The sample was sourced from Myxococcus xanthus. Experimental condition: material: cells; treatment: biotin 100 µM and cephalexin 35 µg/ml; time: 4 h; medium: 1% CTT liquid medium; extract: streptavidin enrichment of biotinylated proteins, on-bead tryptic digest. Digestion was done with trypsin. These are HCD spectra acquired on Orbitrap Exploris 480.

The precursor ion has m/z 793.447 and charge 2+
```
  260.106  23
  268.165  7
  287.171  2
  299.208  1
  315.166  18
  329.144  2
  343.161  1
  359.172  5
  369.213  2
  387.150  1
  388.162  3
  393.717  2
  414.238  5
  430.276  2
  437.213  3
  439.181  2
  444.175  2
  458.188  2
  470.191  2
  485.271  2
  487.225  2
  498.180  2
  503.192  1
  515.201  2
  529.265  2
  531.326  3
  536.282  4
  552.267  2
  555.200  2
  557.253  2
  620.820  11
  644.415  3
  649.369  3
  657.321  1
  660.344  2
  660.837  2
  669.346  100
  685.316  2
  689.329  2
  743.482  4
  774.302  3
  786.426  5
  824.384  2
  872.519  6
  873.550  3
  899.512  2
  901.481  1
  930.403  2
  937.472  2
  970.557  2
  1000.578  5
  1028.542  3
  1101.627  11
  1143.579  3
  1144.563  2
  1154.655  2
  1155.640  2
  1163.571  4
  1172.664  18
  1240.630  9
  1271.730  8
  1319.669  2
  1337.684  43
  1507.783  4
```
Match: SNIVATQEVLTALAR (prob. 0.99)
Intensity explained: 24%
Bond coverage: 9 of 14
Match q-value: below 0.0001
From protein: Transcriptional regulator, MarR family (MXAN_6592, Q1CY10)
Protein positions: 150-164
Stretches of unproven order: S1-I3, A12-R15
Ions assigned: 287.171: a3, 315.166: b3, 414.238: b4, 430.276: y4, 485.271: b5, 531.326: y5, 644.415: y6, 743.482: y7, 872.519: y8, 1000.578: y9, 1101.627: y10, 1154.655: y11-18, 1155.640: y11-17, 1172.664: y11, 1271.730: y12
Apparently also in the isolation window: VC[Carbamidomethyl]VQDDGVGIPPDELHLVFDR, 3+, precursor 794.06. Ions: 260.106: b2, 359.172: b3, 437.213: y3, 536.282: y4, 649.369: y5, 786.426: y6, 899.512: y7, 930.403: b9, 1143.579: y9, 1240.630: y10, 1337.684: y11, 1507.783: y13